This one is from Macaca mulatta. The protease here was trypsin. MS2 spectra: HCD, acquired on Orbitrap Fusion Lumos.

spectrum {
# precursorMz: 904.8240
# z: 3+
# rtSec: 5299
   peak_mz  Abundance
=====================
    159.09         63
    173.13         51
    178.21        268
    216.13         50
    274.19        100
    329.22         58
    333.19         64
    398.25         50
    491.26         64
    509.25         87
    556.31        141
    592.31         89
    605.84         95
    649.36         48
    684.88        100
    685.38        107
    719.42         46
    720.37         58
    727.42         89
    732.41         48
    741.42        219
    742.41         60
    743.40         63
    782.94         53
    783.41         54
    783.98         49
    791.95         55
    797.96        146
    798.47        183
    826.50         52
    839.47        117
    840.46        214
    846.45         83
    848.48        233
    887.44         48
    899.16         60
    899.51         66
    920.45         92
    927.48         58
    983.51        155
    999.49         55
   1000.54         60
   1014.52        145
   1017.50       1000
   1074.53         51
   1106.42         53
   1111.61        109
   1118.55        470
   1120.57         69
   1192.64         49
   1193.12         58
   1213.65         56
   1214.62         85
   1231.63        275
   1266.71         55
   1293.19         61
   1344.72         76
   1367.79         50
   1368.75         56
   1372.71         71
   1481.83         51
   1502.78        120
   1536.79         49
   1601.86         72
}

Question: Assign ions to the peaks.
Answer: W immonium at 159.09; b2 at 216.13; b3 at 329.22; y2 at 333.19; b4-18 at 398.25; y4 at 491.26; y9^2 at 509.25; b10^2 at 556.31; y5 at 592.31; b11^2 at 605.84; b12^2 at 649.36; b13^2 at 684.88; y6 at 720.37; b14-18^2 at 732.41; b14^2 at 741.42; b15^2 at 797.96; b15^2 M+1 at 798.47; b16-18^2 at 839.47; b8 at 846.45; b16^2 at 848.48; precursor-17^3 at 899.16; y8 at 920.45; b9 at 983.51; y9-18 at 999.49; y9 at 1017.50; b10 at 1111.61; y10 at 1118.55; y22^2 at 1192.64; y11-17 at 1214.62; y11 at 1231.63; y12 at 1344.72; b13 at 1368.75; b14 at 1481.83; y14 at 1502.78; y15 at 1601.86

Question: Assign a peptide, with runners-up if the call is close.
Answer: KSISTSLEHKVSALLTPAEQTGTWK
Confidence in the match: near certain, 99%

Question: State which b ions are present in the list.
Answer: b2, b3, b8, b9, b10, b11, b12, b13, b14, b15 and b16.

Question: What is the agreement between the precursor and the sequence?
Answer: Referenced to the computed m/z of 904.8237, the error is +0.3 ppm.

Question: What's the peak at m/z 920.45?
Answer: m/z 920.45 is identified as y8, representing the last 8 residues (AEQTGTWK), charge 1+.

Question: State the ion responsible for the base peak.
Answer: The m/z 1017.50 peak is y9, meaning the last 9 residues (PAEQTGTWK), charge 1+.